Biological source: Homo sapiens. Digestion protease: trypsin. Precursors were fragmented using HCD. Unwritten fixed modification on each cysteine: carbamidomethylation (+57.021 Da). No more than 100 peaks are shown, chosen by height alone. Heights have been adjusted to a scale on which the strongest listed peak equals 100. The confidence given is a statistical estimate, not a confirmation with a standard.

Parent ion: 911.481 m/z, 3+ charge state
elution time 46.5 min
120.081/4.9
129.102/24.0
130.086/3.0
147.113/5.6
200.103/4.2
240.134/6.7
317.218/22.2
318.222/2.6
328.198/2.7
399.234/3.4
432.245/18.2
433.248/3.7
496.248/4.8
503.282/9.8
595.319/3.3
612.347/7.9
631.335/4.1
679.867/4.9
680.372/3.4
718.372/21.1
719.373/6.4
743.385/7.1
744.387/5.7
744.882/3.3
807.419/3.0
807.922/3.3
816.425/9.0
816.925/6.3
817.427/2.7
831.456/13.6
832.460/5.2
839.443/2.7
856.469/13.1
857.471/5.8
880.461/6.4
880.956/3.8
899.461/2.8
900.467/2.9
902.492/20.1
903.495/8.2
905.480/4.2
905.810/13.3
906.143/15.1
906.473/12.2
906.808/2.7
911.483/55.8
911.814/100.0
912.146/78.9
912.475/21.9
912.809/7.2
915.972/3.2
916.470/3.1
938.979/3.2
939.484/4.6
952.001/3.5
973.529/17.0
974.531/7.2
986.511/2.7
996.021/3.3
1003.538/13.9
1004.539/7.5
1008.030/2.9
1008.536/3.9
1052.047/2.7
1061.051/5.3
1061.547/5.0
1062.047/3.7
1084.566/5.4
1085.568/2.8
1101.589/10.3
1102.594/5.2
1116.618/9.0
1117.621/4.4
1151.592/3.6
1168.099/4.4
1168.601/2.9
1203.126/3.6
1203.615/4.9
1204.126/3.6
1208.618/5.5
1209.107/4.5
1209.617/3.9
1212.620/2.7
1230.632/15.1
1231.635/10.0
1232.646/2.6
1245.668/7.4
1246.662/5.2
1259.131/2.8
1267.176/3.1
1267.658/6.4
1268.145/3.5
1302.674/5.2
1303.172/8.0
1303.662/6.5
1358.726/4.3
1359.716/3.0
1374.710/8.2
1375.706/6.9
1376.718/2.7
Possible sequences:
1. KAQANVMLFLEEKEQAALSQAN(deam)GIK (confident, 99%)
Formula: C119H198N32O39S | Intensity explained: 91% | Bonds covered: 21 of 24 | Measured neutral mass: 2731.421 Da | Stretches of unproven order: A2-Q3, N5-V6, G23-I24
Peak labels: 120.081 -> immonium F, 129.102 -> y1-H2O, 130.086 -> y1-NH3, 147.113 -> y1, 200.103 -> int. AQ, 317.218 -> y3, 318.222 -> y3 M+1, 328.198 -> b3, 399.234 -> b4, 432.245 -> y4, 433.248 -> y4 M+1, 496.248 -> b5-NH3, 503.282 -> y5, 595.319 -> b6-NH3, 612.347 -> b6, 631.335 -> y6, 679.867 -> y13++, 680.372 -> y13++ M+1, 718.372 -> y7, 719.373 -> y7 M+1, 743.385 -> b7, 744.387 -> b7 M+1, 807.419 -> b14-H2O++, 807.922 -> b14-H2O++ M+1, 816.425 -> b14++, 816.925 -> b14++ M+1, 817.427 -> b14++ M+2, 831.456 -> y8, 832.460 -> y8 M+1, 839.443 -> b8-NH3, 856.469 -> b8, 857.471 -> b8 M+1, 880.461 -> b15++, 880.956 -> b15++ M+1, 902.492 -> y9, 903.495 -> y9 M+1, 905.480 -> p-H2O+++, 905.810 -> p-NH3+++, 906.143 -> p-NH3+++ M+1, 906.473 -> p-NH3+++ M+2, 906.808 -> p-NH3+++ M+3, 911.483 -> p+++, 911.814 -> p+++ M+1, 912.146 -> p+++ M+2, 912.475 -> p+++ M+3, 915.972 -> b16++, 916.470 -> b16++ M+1, 938.979 -> y17++, 939.484 -> y17++ M+1, 973.529 -> y10, 974.531 -> y10 M+1, 986.511 -> b9-NH3, 1003.538 -> b9, 1004.539 -> b9 M+1, 1008.030 -> b18++, 1008.536 -> b18++ M+1, 1052.047 -> y19-H2O++, 1061.051 -> y19++, 1061.547 -> y19++ M+1, 1062.047 -> y19++ M+2, 1084.566 -> y11-NH3, 1085.568 -> y11-NH3 M+1, 1101.589 -> y11, 1102.594 -> y11 M+1, 1116.618 -> b10, 1117.621 -> b10 M+1, 1203.126 -> y22++, 1208.618 -> b22++, 1212.620 -> y12-H2O, 1230.632 -> y12, 1231.635 -> y12 M+1, 1232.646 -> y12 M+2, 1245.668 -> b11, 1246.662 -> b11 M+1, 1302.674 -> y24++, 1303.172 -> y24++ M+1, 1303.662 -> y24++ M+2, 1358.726 -> y13, 1374.710 -> b12, 1375.706 -> b12 M+1, 1376.718 -> b12 M+2